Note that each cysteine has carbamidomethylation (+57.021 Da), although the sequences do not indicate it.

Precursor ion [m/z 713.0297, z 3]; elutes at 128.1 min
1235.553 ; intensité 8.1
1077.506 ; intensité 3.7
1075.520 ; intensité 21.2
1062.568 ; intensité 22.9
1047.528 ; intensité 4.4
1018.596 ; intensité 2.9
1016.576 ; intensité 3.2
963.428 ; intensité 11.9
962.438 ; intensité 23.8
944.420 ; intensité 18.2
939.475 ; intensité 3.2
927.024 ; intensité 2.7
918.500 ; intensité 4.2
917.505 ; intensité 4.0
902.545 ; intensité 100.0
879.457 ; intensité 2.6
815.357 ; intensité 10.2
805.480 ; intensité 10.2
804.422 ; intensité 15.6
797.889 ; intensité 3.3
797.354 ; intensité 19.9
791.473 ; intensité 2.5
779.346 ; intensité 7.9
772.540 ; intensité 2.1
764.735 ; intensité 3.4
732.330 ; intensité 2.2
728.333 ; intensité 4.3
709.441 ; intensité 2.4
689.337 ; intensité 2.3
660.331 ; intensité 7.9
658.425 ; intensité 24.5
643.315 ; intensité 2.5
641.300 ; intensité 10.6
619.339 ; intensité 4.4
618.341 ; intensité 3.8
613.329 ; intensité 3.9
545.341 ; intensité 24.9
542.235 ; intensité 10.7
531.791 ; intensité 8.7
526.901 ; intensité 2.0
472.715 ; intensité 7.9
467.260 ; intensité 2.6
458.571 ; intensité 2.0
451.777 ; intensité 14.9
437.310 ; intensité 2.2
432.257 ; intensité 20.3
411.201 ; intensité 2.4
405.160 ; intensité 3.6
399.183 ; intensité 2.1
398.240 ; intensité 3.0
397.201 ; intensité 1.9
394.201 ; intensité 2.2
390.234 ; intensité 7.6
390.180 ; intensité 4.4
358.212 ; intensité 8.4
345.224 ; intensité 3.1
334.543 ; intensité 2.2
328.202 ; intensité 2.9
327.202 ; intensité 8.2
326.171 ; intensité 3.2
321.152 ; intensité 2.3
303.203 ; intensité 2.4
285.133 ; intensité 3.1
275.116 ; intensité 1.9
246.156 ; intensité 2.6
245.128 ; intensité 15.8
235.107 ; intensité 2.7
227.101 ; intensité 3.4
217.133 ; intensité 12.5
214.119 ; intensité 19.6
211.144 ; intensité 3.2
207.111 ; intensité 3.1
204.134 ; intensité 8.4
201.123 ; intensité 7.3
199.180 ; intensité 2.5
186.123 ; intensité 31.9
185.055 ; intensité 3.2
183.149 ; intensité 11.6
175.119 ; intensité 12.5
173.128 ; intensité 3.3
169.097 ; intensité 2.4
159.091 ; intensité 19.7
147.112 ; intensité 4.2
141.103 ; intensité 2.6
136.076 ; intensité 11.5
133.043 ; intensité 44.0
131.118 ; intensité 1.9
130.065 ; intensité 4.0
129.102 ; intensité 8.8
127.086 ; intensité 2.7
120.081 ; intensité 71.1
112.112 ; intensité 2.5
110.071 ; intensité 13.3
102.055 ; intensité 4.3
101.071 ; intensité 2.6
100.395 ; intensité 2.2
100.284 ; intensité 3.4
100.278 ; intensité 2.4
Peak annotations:
- 175.119: y1 +R
- 246.156: y2 +A
- 345.224: y3 +V
- 432.257: y4 +S
- 545.341: y5 +L
- 658.425: y6 +L
- 902.545: y8 +PF
- 451.777: y8(2+)
- 1062.568: y9 +C
- 531.791: y9(2+)
- 285.133: b2 +HF
- 542.235: b4 +QE
- 641.300: b5 +V
- 321.152: b5(2+)
- 728.333: b6 +S
- 815.357: b7 +S
- 962.438: b8 +F
- 1075.520: b9 +L
- 1235.553: b10 +C
- 328.202: y3-17
- 797.354: b7-18
- 399.183: b7-18(2+)
- 944.420: b8-18
- 472.715: b8-18(2+)
- 1047.528: a9
- 173.128: LS-28 internal
- 201.123: LS internal
- 207.111: SF-28 internal
- 217.133: PF-28 internal
- 235.107: SF internal
- 245.128: PF internal
- 358.212: PFL internal
- 405.160: CPF internal
- 101.071: Q immonium
- 102.055: E immonium
- 110.071: H immonium
- 120.081: F immonium
- 133.043: C(cam) immonium
Peptide call: HFQEVSSFLCPFLLSVAR (confidence 90%)
Modified residues: only the fixed ones
Chemical formula: C99H149N25O26S
Monoisotopic mass: 2136.0826 Da
Precursor mass error: -7.2 ppm
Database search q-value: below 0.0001
Source protein: Large ribosomal subunit protein uL30-like 1 (Rpl7l1, Q9D8M4)
Organism: Mus musculus
Measured neutral mass: 2136.067 Da
Stretches of unproven order: H1-F2, Q3-E4, P11-F12

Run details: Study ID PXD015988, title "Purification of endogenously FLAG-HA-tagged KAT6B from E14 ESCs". The specimen is from Mus musculus. Recorded for this sample: strain: E14 embryonic stem cells; material: nuclear extract; genotype: endogenous N-terminal FLAG-HA-tagged Kat6b; treatment: FLAG affinity purification, bait KAT6B; extract: anti-FLAG pull-down eluate, in-gel trypsin digest. Digestion: trypsin. Instrument: Orbitrap Fusion Lumos; fragmentation: HCD.